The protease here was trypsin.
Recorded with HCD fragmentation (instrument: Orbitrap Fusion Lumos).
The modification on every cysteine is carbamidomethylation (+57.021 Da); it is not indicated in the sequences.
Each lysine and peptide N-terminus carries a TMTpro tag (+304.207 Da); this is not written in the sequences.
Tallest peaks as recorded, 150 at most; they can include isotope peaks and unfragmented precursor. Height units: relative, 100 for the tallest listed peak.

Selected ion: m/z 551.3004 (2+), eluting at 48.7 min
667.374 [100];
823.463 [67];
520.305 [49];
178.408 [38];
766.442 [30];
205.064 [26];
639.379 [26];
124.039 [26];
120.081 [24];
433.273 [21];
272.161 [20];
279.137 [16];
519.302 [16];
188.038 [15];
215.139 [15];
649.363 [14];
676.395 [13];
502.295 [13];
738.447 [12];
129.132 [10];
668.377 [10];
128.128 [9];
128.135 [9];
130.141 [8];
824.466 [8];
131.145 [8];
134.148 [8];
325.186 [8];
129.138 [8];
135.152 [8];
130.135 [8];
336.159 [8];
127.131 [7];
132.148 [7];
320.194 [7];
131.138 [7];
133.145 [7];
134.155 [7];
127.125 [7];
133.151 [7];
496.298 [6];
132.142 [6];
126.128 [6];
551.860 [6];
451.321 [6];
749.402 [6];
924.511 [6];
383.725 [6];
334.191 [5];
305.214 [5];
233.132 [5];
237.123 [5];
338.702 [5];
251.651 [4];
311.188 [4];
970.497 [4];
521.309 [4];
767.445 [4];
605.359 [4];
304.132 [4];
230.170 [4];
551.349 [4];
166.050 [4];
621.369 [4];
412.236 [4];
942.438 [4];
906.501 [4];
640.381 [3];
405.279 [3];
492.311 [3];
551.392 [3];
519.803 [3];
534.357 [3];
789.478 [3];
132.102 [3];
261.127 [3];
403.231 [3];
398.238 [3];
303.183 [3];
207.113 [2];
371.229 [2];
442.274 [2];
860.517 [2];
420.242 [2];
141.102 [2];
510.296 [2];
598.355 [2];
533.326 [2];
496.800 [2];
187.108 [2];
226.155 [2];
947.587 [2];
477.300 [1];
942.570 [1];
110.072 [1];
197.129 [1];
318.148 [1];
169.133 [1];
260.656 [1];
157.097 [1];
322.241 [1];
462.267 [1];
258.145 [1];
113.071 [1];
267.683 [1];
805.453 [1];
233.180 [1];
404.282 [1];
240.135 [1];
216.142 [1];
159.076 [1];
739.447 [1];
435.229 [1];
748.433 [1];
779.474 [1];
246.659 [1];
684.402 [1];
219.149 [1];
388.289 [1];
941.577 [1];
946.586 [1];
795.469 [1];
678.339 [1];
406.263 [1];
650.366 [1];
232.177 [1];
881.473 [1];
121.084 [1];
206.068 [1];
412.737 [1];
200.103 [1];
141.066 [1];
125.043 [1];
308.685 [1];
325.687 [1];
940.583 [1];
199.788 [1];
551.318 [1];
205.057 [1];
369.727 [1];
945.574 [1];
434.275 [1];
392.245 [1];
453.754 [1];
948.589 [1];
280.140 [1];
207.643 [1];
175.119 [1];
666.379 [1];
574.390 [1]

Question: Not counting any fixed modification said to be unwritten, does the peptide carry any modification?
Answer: Yes, the peptide is modified: oxidation on M6.

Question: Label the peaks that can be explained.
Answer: 279.14 y2 | 336.16 y3 | 435.23 y4 | 433.27 b1 | 520.31 b2 | 667.37 b3 | 766.44 b4 | 823.46 b5 | 970.50 b6 | 215.14 y2-CH4SO | 261.13 y2-H2O | 272.16 y3-CH4SO | 318.15 y3-H2O | 371.23 y4-CH4SO | 502.30 b2-H2O | 649.36 b3-H2O | 748.43 b4-H2O | 805.45 b5-H2O | 906.50 b6-CH4SO | 405.28 a1 | 492.31 a2 | 639.38 a3 | 738.45 a4 | 795.47 a5 | 519.30 precursor-CH4SO^2 | 157.10 internal-VG | 205.06 internal-GM[+15.9949] | 304.13 internal-VGM[+15.9949] | 120.08 imm(F) | 305.21 cleaved tag | 126.13 reporter ion | 127.13 reporter ion | 127.13 reporter ion | 128.13 reporter ion | 128.14 reporter ion | 129.13 reporter ion | 129.14 reporter ion | 130.14 reporter ion | 130.14 reporter ion | 131.14 reporter ion | 131.15 reporter ion | 132.14 reporter ion | 132.15 reporter ion | 133.15 reporter ion | 133.15 reporter ion | 134.15 reporter ion | 134.16 reporter ion | 135.15 reporter ion | 121.08 imm(F) isotope | 206.07 internal-GM[+15.9949] isotope | 216.14 y2-CH4SO isotope | 280.14 y2 isotope | 434.28 b1 isotope | 519.80 precursor-CH4SO^2 isotope | 521.31 b2 isotope | 640.38 a3 isotope | 650.37 b3-H2O isotope | 668.38 b3 isotope | 739.45 a4 isotope | 767.45 b4 isotope | 824.47 b5 isotope

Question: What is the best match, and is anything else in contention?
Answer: QSFVGM[+15.9949]L
Match probability: 99%